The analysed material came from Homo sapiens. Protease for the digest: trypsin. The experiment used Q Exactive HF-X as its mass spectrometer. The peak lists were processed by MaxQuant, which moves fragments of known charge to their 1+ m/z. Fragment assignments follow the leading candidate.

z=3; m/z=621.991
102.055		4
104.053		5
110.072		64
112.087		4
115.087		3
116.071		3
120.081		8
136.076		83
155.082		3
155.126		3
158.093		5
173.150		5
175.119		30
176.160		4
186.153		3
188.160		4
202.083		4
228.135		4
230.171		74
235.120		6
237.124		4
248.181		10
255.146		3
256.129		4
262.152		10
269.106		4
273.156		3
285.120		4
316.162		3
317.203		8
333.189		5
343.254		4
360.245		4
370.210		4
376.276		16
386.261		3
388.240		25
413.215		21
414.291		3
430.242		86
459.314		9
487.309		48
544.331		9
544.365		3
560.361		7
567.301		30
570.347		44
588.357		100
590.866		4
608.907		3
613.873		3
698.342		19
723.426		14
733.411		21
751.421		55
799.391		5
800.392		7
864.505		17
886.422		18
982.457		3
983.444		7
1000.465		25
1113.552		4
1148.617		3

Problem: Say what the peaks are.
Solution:
mz,ion
175.119,y1 +R
333.189,y3 +GT
430.242,y4 +P
567.301,y5 +H
698.342,y6 +M
799.391,y7 +T
886.422,y8 +S
1000.465,y9 +N
1113.552,y10 +L
317.203,b1 +(+229.16)-S
388.240,b2 +A
487.309,b3 +V
588.357,b4 +T
751.421,b5 +Y
864.505,b6 +L
158.093,y1-NH3
316.162,y3-NH3
413.215,y4-NH3
982.457,y9-H2O
983.444,y9-NH3
570.347,b4-H2O
733.411,b5-H2O
1148.617,b9-H2O
360.245,a2
459.314,a3
560.361,a4
723.426,a5
155.082,PG internal
202.083,NS internal
228.135,LN internal
235.120,HP internal
256.129,PGT internal
269.106,MH internal
104.053,M immonium
110.072,H immonium
112.087,R-NH3 immonium
136.076,Y immonium
230.171,intact tag

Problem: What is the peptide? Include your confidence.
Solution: (+229.16)-SAVTYLNSTMHPGTR
Confidence: firm, 99%

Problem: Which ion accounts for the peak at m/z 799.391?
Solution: The m/z 799.391 peak is y7, meaning the last 7 residues (TMHPGTR), charge 1+.

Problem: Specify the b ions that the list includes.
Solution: b1, b2, b3, b4, b5 and b6.

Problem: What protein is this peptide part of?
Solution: PHD finger protein 21A (PHF21A, Q96BD5), residues 412 to 426.

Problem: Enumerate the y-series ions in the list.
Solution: y1, y3, y4, y5, y6, y7, y8, y9 and y10.